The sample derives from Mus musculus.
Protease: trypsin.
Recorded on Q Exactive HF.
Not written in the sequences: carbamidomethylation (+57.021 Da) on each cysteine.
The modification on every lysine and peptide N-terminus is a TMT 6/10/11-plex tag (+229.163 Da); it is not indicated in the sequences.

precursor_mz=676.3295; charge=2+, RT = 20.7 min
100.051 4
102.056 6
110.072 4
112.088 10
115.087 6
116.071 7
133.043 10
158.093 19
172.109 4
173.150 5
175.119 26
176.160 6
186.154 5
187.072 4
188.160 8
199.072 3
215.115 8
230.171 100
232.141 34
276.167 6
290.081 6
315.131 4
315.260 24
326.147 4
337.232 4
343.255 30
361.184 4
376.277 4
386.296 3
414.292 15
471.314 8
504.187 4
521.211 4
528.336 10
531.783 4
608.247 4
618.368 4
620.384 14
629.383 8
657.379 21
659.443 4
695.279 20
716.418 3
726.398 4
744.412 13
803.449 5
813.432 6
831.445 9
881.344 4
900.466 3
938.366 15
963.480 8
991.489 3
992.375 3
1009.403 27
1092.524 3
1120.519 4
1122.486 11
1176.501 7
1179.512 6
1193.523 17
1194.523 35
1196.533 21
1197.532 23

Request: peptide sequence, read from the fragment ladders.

Given a precursor m/z of 676.3295 and a charge of 2+, the neutral mass equals 1350.644 Da.

y series | from C-terminus | start H2O + H+ (19.018):
y1 175.119: +156.101 = R
y2 232.141: +57.022 = G
y3 361.184: +129.043 = E
y4 521.211: +160.027 = C(+57.02)
y5 608.247: +87.036 = S
y6 695.279: +87.032 = S
y(n) 881.344: +186.065 = a gap that may be W, or A + D, or E + G (this step gives no order)
y(n) 938.366: +57.022 = G
y(n) 1009.403: +71.037 = A
The whole peptide (MH+) lies 342.25 above the last y ion, matching L/I with the terminal +229.16

b series, read from the N-terminus, starting from a proton (1.007):
b1 343.255: +342.248 = L/I with the terminal +229.16
b2 414.292: +71.037 = A
b3 471.314: +57.022 = G
b4 528.336: +57.022 = G
b5 657.379: +129.043 = E
b6 744.412: +87.033 = S
b7 831.445: +87.033 = S
b9 1120.519: +289.074 = a gap that may be C(+57.02) + E (this step gives no order)
End of the b ladder to MH+ - H2O: 213.12 = a gap that may be G + R, or N + V (this step gives no order)

Matched peptide: LAGGESSCEGR. Calculated mass: 1350.640 Da. The ladders do not distinguish L from I.

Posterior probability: 99%
Annotation: 102.056: E immonium; 112.088: R-NH3 immonium; 133.043: C(cam) immonium; 158.093: y1-NH3; 175.119: y1; 187.072: int GE; 215.115: y2-NH3; 230.171: tag ion; 232.141: y2; 290.081: int CE; 315.131: int AGGE; 315.260: a1; 343.255: b1; 361.184: y3; 386.296: a2; 414.292: b2; 471.314: b3; 504.187: y4-NH3; 521.211: y4; 528.336: b4; 608.247: y5; 629.383: a5; 657.379: b5; 695.279: y6; 716.418: a6; 726.398: b6-H2O; 744.412: b6; 803.449: a7; 813.432: b7-H2O; 831.445: b7; 881.344: y8; 938.366: y9; 992.375: y10-NH3; 1009.403: y10; 1092.524: a9; 1120.519: b9